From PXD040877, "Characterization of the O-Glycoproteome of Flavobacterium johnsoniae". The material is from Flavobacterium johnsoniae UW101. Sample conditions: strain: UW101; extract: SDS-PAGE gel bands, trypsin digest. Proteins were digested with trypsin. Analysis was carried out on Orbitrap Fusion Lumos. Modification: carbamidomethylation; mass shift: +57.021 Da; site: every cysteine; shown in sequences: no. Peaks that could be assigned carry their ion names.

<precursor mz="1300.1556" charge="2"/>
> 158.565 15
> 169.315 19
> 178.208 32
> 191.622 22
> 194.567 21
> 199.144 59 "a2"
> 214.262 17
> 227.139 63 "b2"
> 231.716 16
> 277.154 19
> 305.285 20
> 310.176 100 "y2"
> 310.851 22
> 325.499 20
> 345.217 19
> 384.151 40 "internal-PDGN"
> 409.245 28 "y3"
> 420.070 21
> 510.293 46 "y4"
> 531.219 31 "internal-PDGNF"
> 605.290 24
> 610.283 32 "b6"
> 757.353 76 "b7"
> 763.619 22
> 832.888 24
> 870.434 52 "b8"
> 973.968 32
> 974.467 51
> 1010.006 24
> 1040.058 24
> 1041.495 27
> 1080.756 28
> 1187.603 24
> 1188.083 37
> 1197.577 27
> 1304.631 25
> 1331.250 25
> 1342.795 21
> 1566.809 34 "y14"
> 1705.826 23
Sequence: (+26)-ISPDGNFLYVSDRVDANSITVYK
Reliability: 40%
Also possible: something else [60%]